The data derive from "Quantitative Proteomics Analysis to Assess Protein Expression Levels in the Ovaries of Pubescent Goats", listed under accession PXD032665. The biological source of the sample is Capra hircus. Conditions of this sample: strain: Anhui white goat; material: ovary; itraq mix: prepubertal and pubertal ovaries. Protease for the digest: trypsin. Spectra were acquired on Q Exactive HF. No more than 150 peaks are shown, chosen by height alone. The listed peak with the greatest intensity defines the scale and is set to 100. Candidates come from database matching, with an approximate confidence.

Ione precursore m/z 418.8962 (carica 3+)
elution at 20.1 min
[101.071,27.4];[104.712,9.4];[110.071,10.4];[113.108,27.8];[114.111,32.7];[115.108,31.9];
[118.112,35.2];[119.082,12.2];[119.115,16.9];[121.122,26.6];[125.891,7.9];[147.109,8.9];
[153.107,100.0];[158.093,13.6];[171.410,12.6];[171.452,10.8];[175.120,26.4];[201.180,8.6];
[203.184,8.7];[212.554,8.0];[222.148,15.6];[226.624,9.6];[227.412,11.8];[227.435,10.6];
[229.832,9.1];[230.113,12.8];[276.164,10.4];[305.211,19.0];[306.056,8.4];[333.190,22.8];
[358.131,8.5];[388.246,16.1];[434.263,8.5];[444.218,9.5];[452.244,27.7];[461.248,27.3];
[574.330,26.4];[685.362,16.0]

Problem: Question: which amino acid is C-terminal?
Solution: R (arginine).

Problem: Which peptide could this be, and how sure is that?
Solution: [+304.2054]-M[+15.9949]TQLQGTR
Estimated probability: 0.99

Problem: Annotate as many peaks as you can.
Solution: y1 175.120, y2 276.164, y3 333.190, y4 461.248, y5 574.330, b1 452.244, y1-NH3 158.093, y4-NH3 444.218, y6-NH3 685.362, imm Q 101.071, intact tag 305.211, reporter 113.108, reporter 114.111, reporter 115.108, reporter 118.112, reporter 119.115, reporter 121.122

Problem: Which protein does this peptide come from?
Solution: Collagen alpha-3(VI) chain (A0A8C2RV80), residues 2658 to 2665; number of other genes with the same peptide: 4.

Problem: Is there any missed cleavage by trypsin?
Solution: No site was missed.

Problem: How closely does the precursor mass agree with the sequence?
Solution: theoretical_mz=418.8974; error=-2.9 ppm.